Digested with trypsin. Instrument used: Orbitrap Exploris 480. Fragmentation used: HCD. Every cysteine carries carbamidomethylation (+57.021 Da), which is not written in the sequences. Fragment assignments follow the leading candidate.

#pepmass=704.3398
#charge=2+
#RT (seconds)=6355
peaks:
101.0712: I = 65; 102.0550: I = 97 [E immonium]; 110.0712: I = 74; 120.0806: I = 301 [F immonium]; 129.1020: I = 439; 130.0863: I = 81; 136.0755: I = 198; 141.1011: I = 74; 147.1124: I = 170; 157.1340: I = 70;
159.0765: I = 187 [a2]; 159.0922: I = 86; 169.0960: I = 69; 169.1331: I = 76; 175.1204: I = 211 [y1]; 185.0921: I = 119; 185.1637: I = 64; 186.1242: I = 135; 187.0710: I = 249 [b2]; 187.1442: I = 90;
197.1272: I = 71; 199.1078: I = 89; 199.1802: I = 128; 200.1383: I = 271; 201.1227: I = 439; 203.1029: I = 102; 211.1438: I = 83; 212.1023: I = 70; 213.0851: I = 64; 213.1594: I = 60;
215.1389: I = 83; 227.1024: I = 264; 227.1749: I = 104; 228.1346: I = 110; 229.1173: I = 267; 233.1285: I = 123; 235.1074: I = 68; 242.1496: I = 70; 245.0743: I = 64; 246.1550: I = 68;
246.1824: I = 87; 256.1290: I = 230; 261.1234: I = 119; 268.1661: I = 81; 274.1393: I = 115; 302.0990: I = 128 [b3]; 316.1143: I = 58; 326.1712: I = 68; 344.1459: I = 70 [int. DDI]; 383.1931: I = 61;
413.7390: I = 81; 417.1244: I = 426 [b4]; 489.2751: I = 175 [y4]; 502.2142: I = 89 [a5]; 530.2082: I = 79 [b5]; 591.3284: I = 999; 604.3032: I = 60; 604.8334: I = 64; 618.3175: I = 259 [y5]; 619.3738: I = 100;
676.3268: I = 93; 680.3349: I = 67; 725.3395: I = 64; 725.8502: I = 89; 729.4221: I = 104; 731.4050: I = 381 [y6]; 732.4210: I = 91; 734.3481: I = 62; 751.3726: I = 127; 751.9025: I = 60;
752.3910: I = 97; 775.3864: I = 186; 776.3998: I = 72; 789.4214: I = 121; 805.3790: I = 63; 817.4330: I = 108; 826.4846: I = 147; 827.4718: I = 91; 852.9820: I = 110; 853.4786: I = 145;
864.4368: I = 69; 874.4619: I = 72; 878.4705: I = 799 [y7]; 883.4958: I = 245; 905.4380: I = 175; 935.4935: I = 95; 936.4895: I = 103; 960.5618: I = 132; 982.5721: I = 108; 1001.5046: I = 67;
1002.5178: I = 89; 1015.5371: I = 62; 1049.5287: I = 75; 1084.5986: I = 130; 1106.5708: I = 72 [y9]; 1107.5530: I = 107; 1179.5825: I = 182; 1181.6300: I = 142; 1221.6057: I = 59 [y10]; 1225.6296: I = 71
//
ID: DADDIFLESNLR (99%)
Calculated monoisotopic mass: 1406.6678 Da
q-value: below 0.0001
Measured neutral mass: 1406.665 Da
Stretches of unproven order: D1-A2, S9-L11